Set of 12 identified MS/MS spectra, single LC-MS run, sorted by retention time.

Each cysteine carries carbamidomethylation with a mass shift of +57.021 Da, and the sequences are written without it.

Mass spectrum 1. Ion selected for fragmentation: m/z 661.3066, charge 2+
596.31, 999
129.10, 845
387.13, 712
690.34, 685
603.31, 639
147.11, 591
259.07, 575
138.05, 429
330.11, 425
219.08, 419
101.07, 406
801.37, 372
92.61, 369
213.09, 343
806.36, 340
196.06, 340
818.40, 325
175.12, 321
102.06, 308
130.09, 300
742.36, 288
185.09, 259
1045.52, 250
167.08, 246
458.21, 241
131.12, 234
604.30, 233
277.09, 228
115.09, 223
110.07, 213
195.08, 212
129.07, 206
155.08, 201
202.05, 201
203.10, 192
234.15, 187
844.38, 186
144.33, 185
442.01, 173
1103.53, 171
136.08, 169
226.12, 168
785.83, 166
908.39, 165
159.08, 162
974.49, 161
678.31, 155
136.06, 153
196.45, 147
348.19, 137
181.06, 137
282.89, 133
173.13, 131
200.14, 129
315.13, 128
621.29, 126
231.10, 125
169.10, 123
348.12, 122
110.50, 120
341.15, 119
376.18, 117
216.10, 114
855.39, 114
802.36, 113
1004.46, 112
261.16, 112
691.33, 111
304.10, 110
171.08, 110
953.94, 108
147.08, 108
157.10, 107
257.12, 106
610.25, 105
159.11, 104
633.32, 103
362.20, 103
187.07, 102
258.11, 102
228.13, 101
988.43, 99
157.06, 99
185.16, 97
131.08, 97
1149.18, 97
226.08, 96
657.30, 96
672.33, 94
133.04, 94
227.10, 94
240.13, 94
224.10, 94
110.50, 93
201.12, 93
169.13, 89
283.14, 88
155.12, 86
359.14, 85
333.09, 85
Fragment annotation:
147.11  y1
376.18  y3
604.30  y5
1004.46  y9
1103.53  y10
219.08  b2
129.10  y1-H2O
130.09  y1-NH3
155.08  b2-CH4SO
101.07  imm(Q)
Peptide: AM[Oxidation]VSNAQLDNDK (confidence 0.90)
PTMs: oxidation on M2 | Theoretical neutral mass: 1320.5980 Da | Precursor mass error: +0.5 ppm | Stretches of unproven order: A1-M2, S4-Q7, L8-D9, N10-D11

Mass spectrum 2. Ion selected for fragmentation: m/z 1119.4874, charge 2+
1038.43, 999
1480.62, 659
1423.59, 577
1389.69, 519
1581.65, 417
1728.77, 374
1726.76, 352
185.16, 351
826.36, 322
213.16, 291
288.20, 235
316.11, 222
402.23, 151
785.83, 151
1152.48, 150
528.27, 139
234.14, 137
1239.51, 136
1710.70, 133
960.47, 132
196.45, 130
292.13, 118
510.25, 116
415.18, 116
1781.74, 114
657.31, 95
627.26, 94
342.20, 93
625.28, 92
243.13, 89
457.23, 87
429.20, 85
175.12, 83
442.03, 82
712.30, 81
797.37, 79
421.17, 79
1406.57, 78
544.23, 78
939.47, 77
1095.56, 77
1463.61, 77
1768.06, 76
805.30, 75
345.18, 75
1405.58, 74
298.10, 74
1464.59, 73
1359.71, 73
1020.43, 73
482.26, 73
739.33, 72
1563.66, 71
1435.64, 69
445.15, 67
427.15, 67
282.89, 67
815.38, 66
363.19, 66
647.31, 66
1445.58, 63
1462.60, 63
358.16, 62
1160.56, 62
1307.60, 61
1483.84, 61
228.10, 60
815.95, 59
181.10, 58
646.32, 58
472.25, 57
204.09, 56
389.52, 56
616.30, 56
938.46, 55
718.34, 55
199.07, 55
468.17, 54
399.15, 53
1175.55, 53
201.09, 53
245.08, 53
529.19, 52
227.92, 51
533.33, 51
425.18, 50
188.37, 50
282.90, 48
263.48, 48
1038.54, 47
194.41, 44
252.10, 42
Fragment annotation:
234.14  y2
363.19  y3
510.25  y4
625.28  y5
739.33  y6
826.36  y7
1038.43  y9
1152.48  y10
1239.51  y11
1423.59  y13
712.30  y13 2+
1480.62  y14
1581.65  y15
1710.70  y16
1781.74  y17
213.16  b2
342.20  b3
457.23  b4
528.27  b5
657.31  b6
815.38  b8
345.18  y3-H2O
1020.43  y9-H2O
1405.58  y13-H2O
1406.57  y13-NH3
1462.60  y14-H2O
1563.66  y15-H2O
797.37  b8-H2O
185.16  a2
201.09  internal AE
243.13  internal IE
245.08  internal ED
298.10  internal EDA-H2O
316.11  internal EDA
358.16  internal IED
429.20  internal IEDA
445.15  internal EDAE
1463.61  y14-H2O iso1
Peptide: VIEDAETGPSSNPDSNDFESK (confidence 0.99)
PTMs: none | Theoretical neutral mass: 2236.9608 Da | Precursor mass error: -0.2 ppm | Stretches of unproven order: V1-I2, P9-S10, P13-D14, S20-K21

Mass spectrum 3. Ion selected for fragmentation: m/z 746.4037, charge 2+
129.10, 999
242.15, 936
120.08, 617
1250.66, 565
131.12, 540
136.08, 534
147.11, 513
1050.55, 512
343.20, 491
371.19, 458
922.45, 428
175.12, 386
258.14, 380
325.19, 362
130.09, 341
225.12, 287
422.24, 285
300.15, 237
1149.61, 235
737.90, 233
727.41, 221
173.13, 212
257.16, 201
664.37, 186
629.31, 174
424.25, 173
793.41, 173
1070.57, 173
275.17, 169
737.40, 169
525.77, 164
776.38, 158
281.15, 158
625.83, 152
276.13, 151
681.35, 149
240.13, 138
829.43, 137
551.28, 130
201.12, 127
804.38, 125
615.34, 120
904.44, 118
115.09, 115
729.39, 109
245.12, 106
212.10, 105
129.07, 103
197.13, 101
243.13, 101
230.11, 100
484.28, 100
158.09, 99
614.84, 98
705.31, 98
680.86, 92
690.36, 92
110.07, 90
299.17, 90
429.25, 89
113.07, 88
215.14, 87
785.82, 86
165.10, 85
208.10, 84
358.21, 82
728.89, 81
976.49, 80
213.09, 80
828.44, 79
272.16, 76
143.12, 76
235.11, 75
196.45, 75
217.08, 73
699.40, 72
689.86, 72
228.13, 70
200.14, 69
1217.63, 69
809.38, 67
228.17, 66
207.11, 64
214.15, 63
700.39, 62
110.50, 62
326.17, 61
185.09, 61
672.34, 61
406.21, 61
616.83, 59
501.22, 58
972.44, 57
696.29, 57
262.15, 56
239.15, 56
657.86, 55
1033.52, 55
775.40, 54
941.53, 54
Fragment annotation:
147.11  y1
275.17  y2
422.24  y3
551.28  y4
664.37  y5
793.41  y6
922.45  y7
1050.55  y8
525.77  y8 2+
1149.61  y9
1250.66  y10
625.83  y10 2+
689.86  y11 2+
242.15  b2
343.20  b3
699.40  b6
828.44  b7
941.53  b8
1070.57  b9
1217.63  b10
129.10  y1-H2O
130.09  y1-NH3
257.16  y2-H2O
258.14  y2-NH3
775.40  y6-H2O
776.38  y6-NH3
904.44  y7-H2O
1033.52  y8-NH3
616.83  y10-H2O 2+
680.86  y11-H2O 2+
681.35  y11-NH3 2+
225.12  b2-NH3
325.19  b3-H2O
326.17  b3-NH3
424.25  b4-H2O
214.15  a2
737.40  prec-H2O 2+
737.90  prec-NH3 2+
173.13  internal TV-CO
201.12  internal TV
212.10  internal QT-H2O
215.14  internal EL-CO
228.17  internal VK
230.11  internal QT
243.13  internal EL
276.13  internal FQ
501.22  internal EELE
120.08  imm(F)
690.36  y11 2+ iso1
Peptide: LQTVKEELEFQK (confidence 0.99)
PTMs: none | Theoretical neutral mass: 1490.7981 Da | Precursor mass error: -3.5 ppm | Stretches of unproven order: none

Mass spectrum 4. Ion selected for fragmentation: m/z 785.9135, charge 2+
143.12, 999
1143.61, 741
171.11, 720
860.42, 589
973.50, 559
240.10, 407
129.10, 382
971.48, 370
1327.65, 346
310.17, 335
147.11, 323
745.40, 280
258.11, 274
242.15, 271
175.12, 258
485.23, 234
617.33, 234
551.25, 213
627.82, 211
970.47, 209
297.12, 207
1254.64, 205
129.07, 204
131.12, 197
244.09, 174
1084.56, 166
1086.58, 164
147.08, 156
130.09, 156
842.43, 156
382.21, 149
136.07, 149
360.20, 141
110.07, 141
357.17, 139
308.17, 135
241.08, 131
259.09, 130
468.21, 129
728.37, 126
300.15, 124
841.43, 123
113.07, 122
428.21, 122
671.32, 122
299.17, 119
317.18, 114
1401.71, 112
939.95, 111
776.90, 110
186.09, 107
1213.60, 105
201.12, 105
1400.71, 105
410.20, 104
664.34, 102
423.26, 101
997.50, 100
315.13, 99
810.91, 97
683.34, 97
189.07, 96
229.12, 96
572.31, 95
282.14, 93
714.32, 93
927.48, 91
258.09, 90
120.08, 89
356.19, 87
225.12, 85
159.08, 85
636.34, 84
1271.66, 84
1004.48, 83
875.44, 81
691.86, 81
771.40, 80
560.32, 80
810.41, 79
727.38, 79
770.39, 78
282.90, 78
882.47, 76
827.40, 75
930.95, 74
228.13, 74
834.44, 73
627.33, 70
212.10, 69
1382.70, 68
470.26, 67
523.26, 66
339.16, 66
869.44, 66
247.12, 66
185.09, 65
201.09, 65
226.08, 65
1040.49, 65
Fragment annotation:
147.11  y1
310.17  y2
423.26  y3
560.32  y4
617.33  y5
745.40  y6
860.42  y7
973.50  y8
1086.58  y9
1143.61  y10
572.31  y10 2+
1271.66  y11
636.34  y11 2+
1400.71  y12
171.11  b2
300.15  b3
428.21  b4
485.23  b5
129.10  y1-H2O
130.09  y1-NH3
728.37  y6-NH3
1254.64  y11-NH3
627.33  y11-H2O 2+
627.82  y11-NH3 2+
1382.70  y12-H2O
691.86  y12-H2O 2+
282.14  b3-H2O
410.20  b4-H2O
468.21  b5-NH3
143.12  a2
776.90  prec-H2O 2+
186.09  internal QG
201.12  internal VE-CO
229.12  internal VE
240.10  internal EQ-H2O
244.09  internal DQ
258.11  internal EQ
297.12  internal EQG-H2O
299.17  internal QGL
308.17  internal GHL
315.13  internal EQG
339.16  internal VEQ-H2O
357.17  internal VEQ
470.26  internal LIDQ
110.07  imm(H)
136.07  imm(Y)
1401.71  y12 iso1
Peptide: AVEQGLIDQGHLYK (confidence 0.99)
PTMs: none | Theoretical neutral mass: 1569.8151 Da | Precursor mass error: -1.7 ppm | Stretches of unproven order: A1-V2

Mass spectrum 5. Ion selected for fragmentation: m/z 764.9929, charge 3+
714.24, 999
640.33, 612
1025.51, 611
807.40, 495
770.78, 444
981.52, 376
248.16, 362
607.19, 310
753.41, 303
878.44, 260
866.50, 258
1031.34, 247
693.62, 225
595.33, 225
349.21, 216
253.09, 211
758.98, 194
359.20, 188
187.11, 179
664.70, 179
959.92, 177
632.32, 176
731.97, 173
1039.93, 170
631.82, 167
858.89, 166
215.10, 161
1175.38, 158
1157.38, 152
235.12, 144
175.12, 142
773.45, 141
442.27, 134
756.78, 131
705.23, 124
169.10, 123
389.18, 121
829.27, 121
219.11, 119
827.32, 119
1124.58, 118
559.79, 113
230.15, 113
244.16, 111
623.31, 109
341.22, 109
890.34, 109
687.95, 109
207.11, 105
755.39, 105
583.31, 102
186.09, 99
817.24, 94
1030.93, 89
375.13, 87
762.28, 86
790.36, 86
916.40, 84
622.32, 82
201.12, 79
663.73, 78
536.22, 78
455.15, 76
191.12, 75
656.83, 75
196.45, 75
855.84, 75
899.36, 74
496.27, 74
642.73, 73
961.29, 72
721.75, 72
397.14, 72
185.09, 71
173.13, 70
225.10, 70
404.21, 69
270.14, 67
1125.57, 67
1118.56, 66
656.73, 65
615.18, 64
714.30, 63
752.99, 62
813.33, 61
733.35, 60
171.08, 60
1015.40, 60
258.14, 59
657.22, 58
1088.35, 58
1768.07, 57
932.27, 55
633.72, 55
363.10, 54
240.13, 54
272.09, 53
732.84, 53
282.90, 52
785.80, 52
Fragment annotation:
248.16  y2
349.21  y3
496.27  y4
583.31  y5
640.33  y6
753.41  y7
866.50  y8
981.52  y9
559.79  y10 2+
631.82  y12 2+
732.84  y14 2+
790.36  y15 2+
858.89  y16 2+
916.40  y17 2+
959.92  y18 2+
1039.93  y19 2+
693.62  y19 3+
731.97  y20 3+
215.10  b2
375.13  b3
829.27  b7
1031.34  b9
1088.35  b10
1175.38  b11
656.73  b12 2+
770.78  b14 2+
827.32  b15 2+
855.84  b16 2+
899.36  b17 2+
230.15  y2-H2O
622.32  y6-H2O
1030.93  y19-H2O 2+
1157.38  b11-H2O
705.23  b13-H2O 2+
890.34  b17-H2O 2+
187.11  a2
758.98  prec-H2O 3+
225.10  internal SH
240.13  internal IGS-H2O
253.09  internal DH
258.14  internal IGS
363.10  internal DCS
397.14  internal DGSH
455.15  internal SDHD
632.32  y12 2+ iso1
733.35  y14 2+ iso1
Peptide: VDCSDHDSDGSHDLIGSFTTK (confidence 0.99)
PTMs: only the fixed ones | Theoretical neutral mass: 2291.9601 Da | Precursor mass error: -1.4 ppm | Stretches of unproven order: S8-D9, T20-K21

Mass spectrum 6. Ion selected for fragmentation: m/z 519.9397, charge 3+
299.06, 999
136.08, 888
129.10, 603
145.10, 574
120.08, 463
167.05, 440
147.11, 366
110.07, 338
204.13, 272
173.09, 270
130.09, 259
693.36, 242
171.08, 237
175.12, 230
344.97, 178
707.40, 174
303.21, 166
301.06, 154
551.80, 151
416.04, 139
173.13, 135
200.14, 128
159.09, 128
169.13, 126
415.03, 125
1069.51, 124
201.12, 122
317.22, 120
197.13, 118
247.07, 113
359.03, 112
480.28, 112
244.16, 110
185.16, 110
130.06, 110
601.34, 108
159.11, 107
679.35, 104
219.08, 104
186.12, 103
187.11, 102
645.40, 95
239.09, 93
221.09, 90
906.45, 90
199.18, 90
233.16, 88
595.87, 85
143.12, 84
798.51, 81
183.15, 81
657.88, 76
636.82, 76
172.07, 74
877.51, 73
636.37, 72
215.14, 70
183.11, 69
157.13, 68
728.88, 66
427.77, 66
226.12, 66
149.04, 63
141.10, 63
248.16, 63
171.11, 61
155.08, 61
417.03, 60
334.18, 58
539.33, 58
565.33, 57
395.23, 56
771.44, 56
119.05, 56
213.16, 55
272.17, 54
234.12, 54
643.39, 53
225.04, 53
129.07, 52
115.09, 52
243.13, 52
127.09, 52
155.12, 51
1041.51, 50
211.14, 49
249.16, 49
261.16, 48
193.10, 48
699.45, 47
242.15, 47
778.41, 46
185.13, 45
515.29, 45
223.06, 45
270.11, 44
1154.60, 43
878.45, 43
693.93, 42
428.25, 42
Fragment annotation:
147.11  y1
204.13  y2
317.22  y3
159.11  y3 2+
480.28  y4
636.82  y11 2+
693.36  y12 2+
728.88  y13 2+
173.09  b2
129.10  y1-H2O
130.09  y1-NH3
186.12  y2-H2O
187.11  y2-NH3
1041.51  y9-H2O
155.08  b2-H2O
145.10  a2
242.15  internal ALG
334.18  internal YLG
136.08  imm(Y)
Peptide: TALGREYGMVYLGK (confidence 0.99)
PTMs: none | Theoretical neutral mass: 1556.8021 Da | Precursor mass error: -3.1 ppm | Stretches of unproven order: G4-V10

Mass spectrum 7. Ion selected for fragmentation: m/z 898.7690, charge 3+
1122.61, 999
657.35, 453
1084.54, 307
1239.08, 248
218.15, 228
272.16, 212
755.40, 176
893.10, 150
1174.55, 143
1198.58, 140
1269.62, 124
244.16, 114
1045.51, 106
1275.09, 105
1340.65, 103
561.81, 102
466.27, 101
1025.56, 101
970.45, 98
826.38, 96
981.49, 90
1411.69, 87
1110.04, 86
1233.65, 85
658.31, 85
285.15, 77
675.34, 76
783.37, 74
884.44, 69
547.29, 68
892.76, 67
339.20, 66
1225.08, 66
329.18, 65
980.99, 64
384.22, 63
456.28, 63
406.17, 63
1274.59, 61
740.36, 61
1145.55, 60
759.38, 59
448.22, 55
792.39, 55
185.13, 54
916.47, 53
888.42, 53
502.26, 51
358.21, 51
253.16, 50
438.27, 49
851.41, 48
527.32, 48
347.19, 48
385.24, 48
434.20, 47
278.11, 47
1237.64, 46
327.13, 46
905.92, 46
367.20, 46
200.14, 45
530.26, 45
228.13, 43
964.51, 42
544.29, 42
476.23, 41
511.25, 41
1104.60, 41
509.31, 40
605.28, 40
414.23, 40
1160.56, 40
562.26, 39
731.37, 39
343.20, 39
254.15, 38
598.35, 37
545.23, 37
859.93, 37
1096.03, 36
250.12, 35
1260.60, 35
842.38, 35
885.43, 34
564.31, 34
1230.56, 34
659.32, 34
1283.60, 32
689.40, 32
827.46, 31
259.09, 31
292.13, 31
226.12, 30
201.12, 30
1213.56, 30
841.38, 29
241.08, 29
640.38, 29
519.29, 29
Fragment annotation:
218.15  y2
347.19  y3
476.23  y4
605.28  y5
905.92  y15 2+
970.45  y16 2+
640.38  b5
755.40  b6
884.44  b7
511.25  b8 2+
731.37  b12 2+
859.93  b14 2+
916.47  b15 2+
980.99  b16 2+
1045.51  b17 2+
1110.04  b18 2+
1174.55  b19 2+
1239.08  b20 2+
1274.59  b21 2+
200.14  y2-H2O
201.12  y2-NH3
329.18  y3-H2O
253.16  b2-NH3
851.41  b14-NH3 2+
1230.56  b20-NH3 2+
892.76  prec-H2O 3+
893.10  prec-NH3 3+
285.15  internal NGL
981.49  b16 2+ iso1
1275.09  b21 2+ iso1
Peptide: LRQLEDEHNGLREQLEEEEEAK (confidence 0.99)
PTMs: none | Theoretical neutral mass: 2693.2893 Da | Precursor mass error: -1.5 ppm | Stretches of unproven order: L1-E5, N9-R12, E13-Q14

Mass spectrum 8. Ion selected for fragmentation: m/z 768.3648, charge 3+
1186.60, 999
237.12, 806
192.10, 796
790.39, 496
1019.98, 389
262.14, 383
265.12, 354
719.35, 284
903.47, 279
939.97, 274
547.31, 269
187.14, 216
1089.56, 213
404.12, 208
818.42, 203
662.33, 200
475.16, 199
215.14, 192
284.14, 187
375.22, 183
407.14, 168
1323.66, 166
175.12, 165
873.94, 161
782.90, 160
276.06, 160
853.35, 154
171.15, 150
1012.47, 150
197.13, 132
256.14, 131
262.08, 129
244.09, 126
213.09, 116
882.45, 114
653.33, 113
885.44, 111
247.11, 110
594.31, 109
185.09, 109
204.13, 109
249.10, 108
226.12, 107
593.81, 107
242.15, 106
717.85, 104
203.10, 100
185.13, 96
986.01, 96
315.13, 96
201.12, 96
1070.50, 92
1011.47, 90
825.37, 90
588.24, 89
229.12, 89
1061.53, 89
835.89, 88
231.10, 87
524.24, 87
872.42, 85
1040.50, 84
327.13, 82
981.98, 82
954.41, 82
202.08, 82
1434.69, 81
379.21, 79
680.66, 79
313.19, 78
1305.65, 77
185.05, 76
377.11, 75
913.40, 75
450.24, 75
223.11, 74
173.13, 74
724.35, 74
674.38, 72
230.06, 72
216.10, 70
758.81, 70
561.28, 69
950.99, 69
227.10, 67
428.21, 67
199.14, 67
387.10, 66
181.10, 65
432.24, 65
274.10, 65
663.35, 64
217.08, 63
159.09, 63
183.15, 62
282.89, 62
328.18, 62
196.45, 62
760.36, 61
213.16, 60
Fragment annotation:
262.14  y2
375.22  y3
547.31  y5
662.33  y6
719.35  y7
790.39  y8
903.47  y9
1089.56  y10
1186.60  y11
593.81  y11 2+
1323.66  y12
782.90  y14 2+
818.42  y15 2+
882.45  y16 2+
939.97  y17 2+
1019.98  y18 2+
1070.50  y19 2+
265.12  b2
1305.65  y12-H2O
653.33  y12-H2O 2+
1434.69  y13-NH3
717.85  y13-NH3 2+
873.94  y16-NH3 2+
1011.47  y18-NH3 2+
247.11  b2-H2O
407.14  b3-H2O
1012.47  b18-H2O 2+
237.12  a2
185.13  internal AL
201.12  internal LD-CO
216.10  internal DQ-CO
217.08  internal DT
229.12  internal LD
242.15  internal LQ
244.09  internal DQ
256.14  internal PW-CO
262.08  internal TC
274.10  internal GDT
276.06  internal CD
284.14  internal PW
313.19  internal QAL
315.13  internal DQA
377.11  internal TCD
379.21  internal LQH
404.12  internal CDQ
428.21  internal DQAL
450.24  internal ALQH
475.16  internal CDQA
159.09  imm(W)
594.31  y11 2+ iso1
Peptide: YTCDQALQHPWIAGDTALDK (confidence 0.99)
PTMs: only the fixed ones | Theoretical neutral mass: 2302.0688 Da | Precursor mass error: +1.6 ppm | Stretches of unproven order: L7-Q8, T16-A17, D19-K20

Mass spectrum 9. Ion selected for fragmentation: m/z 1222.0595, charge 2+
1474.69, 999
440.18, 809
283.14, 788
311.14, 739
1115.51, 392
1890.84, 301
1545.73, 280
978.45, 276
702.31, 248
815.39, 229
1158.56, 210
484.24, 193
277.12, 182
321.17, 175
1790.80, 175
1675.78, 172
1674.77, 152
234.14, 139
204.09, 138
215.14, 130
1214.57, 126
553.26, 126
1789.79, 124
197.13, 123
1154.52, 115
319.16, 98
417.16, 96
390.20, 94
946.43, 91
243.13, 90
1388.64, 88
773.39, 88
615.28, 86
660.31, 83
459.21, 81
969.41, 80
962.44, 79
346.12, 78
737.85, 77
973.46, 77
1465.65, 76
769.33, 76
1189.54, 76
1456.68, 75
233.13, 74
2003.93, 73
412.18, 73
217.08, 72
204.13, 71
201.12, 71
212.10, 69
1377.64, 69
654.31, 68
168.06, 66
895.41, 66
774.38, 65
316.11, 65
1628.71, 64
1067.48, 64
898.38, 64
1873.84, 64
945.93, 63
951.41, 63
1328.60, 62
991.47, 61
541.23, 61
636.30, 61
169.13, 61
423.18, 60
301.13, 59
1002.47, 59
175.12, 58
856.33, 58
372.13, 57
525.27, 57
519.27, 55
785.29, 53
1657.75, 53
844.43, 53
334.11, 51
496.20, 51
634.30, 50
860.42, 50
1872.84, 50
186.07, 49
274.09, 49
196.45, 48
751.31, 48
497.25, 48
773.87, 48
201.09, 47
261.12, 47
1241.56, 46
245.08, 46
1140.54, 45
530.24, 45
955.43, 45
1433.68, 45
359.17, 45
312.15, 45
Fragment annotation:
234.14  y2
321.17  y3
484.24  y4
615.28  y5
702.31  y6
815.39  y7
978.45  y8
1115.51  y9
1214.57  y10
1377.64  y11
1474.69  y12
737.85  y12 2+
1545.73  y13
1674.77  y14
1789.79  y15
895.41  y15 2+
1890.84  y16
945.93  y16 2+
2003.93  y17
1002.47  y17 2+
311.14  b2
440.18  b3
553.26  b4
654.31  b5
769.33  b6
898.38  b7
969.41  b8
1328.60  b11
1465.65  b12
1628.71  b13
1456.68  y12-H2O
1657.75  y14-NH3
1872.84  y16-H2O
636.30  b5-H2O
951.41  b8-H2O
283.14  a2
412.18  a3
525.27  a4
197.13  internal IT-H2O
201.09  internal EA
201.12  internal LS
215.14  internal IT
217.08  internal TD
233.13  internal PY-CO
243.13  internal EI
245.08  internal DE
261.12  internal PY
277.12  internal FE
301.13  internal HY
316.11  internal DEA
346.12  internal TDE
390.20  internal FEI
417.16  internal TDEA
459.21  internal EITD
497.25  internal PYVH
660.31  internal PYVHY
773.39  internal PYVHYL
946.43  y16 2+ iso1
1675.78  y14 iso1
1790.80  y15 iso1
1873.84  y16-H2O iso1
Peptide: YFEITDEAPYVHYLSMYSSK (confidence 0.99)
PTMs: none | Theoretical neutral mass: 2442.1090 Da | Precursor mass error: -1.8 ppm | Stretches of unproven order: Y1-F2, S19-K20

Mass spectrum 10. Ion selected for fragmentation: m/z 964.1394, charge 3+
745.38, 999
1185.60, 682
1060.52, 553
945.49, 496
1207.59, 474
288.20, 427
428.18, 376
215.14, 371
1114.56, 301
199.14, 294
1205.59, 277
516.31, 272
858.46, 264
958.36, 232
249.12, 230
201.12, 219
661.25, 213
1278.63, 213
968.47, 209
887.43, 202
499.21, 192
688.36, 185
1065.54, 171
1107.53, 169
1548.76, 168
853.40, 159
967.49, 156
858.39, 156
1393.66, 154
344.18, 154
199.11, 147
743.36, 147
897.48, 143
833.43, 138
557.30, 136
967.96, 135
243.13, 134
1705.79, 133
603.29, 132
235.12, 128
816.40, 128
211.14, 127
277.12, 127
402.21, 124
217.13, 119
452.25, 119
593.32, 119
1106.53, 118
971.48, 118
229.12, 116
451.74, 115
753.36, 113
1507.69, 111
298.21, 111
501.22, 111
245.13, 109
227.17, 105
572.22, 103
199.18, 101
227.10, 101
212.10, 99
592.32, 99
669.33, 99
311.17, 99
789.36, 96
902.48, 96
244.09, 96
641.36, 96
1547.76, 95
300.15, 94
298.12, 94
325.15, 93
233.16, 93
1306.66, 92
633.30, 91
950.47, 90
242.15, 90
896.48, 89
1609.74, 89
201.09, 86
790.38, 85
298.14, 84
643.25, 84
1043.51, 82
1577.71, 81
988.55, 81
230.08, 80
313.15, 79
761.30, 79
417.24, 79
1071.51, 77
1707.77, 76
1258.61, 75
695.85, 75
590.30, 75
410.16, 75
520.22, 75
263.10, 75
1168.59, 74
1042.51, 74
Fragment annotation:
417.24  y3
516.31  y4
688.36  y6
745.38  y7
858.46  y8
945.49  y9
1060.52  y10
1207.59  y11
1278.63  y12
1393.66  y13
1507.69  y14
1705.79  y16
853.40  y16 2+
590.30  b6
753.36  b7
967.49  b9
1114.56  b10
1185.60  b11
1042.51  y10-H2O
950.47  b9-NH3
230.08  internal GGD
313.15  internal PTN
428.18  internal PTND
499.21  internal PTNDA
669.33  internal PGHYTL
1043.51  y10-H2O iso1
Peptide: LGQPGHYTLFAPTNDAFDSLGGDVLER (confidence 0.98)
PTMs: none | Theoretical neutral mass: 2889.3933 Da | Precursor mass error: +1.0 ppm | Stretches of unproven order: L1-H6, T8-L9, P12-T13, G22-D23, L25-R27

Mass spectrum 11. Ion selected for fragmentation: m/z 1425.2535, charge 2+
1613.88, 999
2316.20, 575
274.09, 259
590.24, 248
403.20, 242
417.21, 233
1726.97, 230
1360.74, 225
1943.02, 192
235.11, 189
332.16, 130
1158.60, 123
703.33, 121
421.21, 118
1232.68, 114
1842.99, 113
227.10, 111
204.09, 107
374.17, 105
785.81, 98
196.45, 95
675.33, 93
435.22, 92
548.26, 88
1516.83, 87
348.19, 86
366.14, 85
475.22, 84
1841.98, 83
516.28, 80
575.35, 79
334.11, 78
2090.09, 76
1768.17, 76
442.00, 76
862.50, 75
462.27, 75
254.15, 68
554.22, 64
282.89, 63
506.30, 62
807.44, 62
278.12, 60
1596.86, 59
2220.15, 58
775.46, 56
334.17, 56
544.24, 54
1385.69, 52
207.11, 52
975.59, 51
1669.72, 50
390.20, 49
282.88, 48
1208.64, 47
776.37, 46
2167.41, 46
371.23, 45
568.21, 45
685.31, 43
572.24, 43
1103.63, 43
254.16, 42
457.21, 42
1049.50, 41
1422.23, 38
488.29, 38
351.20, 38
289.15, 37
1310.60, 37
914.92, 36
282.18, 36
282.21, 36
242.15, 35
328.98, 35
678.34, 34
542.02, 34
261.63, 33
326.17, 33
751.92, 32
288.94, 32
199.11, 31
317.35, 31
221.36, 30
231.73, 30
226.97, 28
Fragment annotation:
462.27  y4
575.35  y5
775.46  y7
862.50  y8
975.59  y9
1103.63  y10
1232.68  y11
1360.74  y12
1516.83  y14
1613.88  y15
807.44  y15 2+
1726.97  y16
1841.98  y17
1943.02  y18
2090.09  y19
2316.20  y21
1158.60  y21 2+
235.11  b2
348.19  b3
435.22  b4
1596.86  y15-NH3
417.21  b4-H2O
516.28  b5-H2O
207.11  a2
199.11  internal PE-CO
227.10  internal PE
242.15  internal QL
254.15  internal PGV
326.17  internal VPE
371.23  internal ALSV
374.17  internal PEF
475.22  internal PEFT
590.24  internal PEFTD
703.33  internal PEFTDL
1842.99  y17 iso1
Peptide: YALSVPEFTDLPGVQEQLSTVLSTVR (confidence 0.99)
PTMs: none | Theoretical neutral mass: 2848.4858 Da | Precursor mass error: +2.3 ppm | Stretches of unproven order: Y1-A2, P6-E7, G13-V14, T20-V21, S23-R26

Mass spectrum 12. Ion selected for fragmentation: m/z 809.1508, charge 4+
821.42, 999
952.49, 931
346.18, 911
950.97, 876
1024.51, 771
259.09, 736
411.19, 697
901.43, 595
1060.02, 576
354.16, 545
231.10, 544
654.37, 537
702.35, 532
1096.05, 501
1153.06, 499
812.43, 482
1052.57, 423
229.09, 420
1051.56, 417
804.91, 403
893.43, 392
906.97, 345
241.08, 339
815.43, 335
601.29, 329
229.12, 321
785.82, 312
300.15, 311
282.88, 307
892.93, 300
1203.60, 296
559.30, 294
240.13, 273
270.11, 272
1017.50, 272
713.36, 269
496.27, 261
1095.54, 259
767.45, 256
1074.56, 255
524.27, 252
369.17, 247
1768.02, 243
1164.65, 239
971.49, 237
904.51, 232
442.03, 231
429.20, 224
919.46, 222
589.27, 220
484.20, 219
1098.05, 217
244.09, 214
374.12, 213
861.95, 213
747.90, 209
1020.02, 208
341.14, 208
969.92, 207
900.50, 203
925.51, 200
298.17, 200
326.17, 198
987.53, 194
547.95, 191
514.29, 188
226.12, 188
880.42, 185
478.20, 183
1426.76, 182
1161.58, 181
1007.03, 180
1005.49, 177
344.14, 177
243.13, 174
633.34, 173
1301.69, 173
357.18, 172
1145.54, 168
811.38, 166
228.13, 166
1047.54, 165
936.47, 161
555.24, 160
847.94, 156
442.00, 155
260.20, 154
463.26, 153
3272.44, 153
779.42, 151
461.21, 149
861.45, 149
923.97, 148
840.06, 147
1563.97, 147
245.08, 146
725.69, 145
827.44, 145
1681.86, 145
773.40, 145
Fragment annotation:
346.18  y3
461.21  y4
589.27  y5
702.35  y6
815.43  y7
952.49  y8
1051.56  y9
1164.65  y10
1301.69  y11
821.42  y14 2+
547.95  y14 3+
901.43  y15 2+
601.29  y15 3+
950.97  y16 2+
1024.51  y17 2+
1060.02  y18 2+
1095.54  y19 2+
1153.06  y20 2+
259.09  b2
429.20  b4
812.43  y14-H2O 2+
892.93  y15-NH3 2+
241.08  b2-H2O
354.16  b3-H2O
411.19  b4-H2O
524.27  b5-H2O
811.38  b8-H2O
231.10  a2
243.13  internal EL
244.09  internal NE
300.15  internal ELG
341.14  internal PNE
357.18  internal IQD
478.20  internal PNEH
893.43  y15-NH3 2+ iso1
1052.57  y9 iso1
1096.05  y19 2+ iso1
Peptide: EELGIEGTVDAAFVCPNEHIVHIIQDGNR with an M+1 precursor (confidence 0.90)
PTMs: only the fixed ones | Theoretical neutral mass: 3231.5619 Da | Stretches of unproven order: L3-G4, I5-V9, P16-E18, G27-R29

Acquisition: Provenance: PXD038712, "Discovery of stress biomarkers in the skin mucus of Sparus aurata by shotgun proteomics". The sample was obtained from Sparus aurata. Sample details: material: skin mucus; treatment: hypoxia. Proteins were digested with trypsin. Spectra were acquired on Q Exactive.